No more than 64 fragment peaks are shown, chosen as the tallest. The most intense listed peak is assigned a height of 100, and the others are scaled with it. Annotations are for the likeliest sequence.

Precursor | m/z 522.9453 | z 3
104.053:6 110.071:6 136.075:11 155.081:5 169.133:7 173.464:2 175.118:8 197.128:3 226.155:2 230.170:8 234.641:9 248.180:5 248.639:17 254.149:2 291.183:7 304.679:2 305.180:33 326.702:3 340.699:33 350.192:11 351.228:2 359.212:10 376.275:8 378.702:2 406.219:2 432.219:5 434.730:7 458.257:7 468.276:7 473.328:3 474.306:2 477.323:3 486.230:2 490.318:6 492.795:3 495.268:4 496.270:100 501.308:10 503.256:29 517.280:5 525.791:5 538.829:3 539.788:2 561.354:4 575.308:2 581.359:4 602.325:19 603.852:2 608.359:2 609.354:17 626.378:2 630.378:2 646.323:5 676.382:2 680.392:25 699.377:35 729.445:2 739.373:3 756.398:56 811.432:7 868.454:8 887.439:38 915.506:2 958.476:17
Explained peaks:
mz,ion
175.118,y1
432.219,y3
503.256,y4
602.325,y5
699.377,y6
350.192,y6^2
756.398,y7
378.702,y7^2
887.439,y8
958.476,y9
359.212,b1
496.270,b2
248.639,b2^2
609.354,b3
305.180,b3^2
680.392,b4
340.699,b4^2
811.432,b5
406.219,b5^2
868.454,b6
434.730,b6^2
486.230,y4-NH3
739.373,y7-NH3
468.276,a2
581.359,a3
155.081,int(GP)
169.133,int(PV-CO)
197.128,int(PV)
254.149,int(GPV)
104.053,imm(M)
110.071,imm(H)
230.170,whole tag
Proposed peptide: (tmt)-EHLAMGPVAQER
Probability correct: 0.99
Other candidates: none
Calculated mass: 1565.8187 Da
Mass error: -3.0 ppm
Intensity explained: 80%
Bond coverage: 10 of 11
Protein: Calcium-transporting ATPase (CTHT_0042900, G0SAN4)
Protein's organism: Chaetomium thermophilum
Neutral mass: 1565.814 Da
Order not shown by the fragments: Q10-E11

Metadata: Organism: Thermochaetoides thermophila. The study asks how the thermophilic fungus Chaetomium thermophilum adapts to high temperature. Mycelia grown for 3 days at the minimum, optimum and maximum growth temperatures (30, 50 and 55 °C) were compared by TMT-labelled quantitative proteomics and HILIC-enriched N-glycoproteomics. Sample details: strain: CGMCC 3.17990; material: mycelium; medium: CCM medium; time: 3 days growth; temperature: 30, 50 and 55 °C mixed in one TMT set; fraction: 12. The sample was digested using trypsin. MS/MS on Q Exactive Plus, fragmentation by HCD.